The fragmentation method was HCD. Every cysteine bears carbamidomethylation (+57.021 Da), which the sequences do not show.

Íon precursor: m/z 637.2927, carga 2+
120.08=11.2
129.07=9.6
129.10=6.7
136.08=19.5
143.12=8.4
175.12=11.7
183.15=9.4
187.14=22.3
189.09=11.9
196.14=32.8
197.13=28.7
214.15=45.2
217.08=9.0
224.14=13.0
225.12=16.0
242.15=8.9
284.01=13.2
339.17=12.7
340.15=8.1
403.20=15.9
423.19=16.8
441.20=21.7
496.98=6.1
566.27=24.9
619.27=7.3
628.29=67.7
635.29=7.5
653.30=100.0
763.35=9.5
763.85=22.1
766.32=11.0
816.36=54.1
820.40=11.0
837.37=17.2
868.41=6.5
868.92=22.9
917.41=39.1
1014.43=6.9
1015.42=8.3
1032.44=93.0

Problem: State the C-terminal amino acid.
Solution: Arginine, i.e. R.

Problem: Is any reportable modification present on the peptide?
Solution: None.

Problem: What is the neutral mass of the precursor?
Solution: It comes to 1272.571 Da, via (m/z − 1.00728) × 2.

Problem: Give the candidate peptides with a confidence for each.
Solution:
#1 QIDTYSYNNR [firm, 99%]

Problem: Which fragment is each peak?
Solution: 136.08 = Imm-Y; 175.12 = y1; 189.09 = int. DT-CO; 214.15 = a2; 217.08 = int. DT; 224.14 = b2-H2O; 225.12 = b2-NH3; 242.15 = b2; 339.17 = b3-H2O; 340.15 = b3-NH3; 403.20 = y3; 441.20 = b4-NH3; 566.27 = y4; 628.29 = prec-H2O++; 635.29 = y5-H2O; 653.30 = y5; 816.36 = y6; 917.41 = y7; 1014.43 = y8-H2O; 1015.42 = y8-NH3; 1032.44 = y8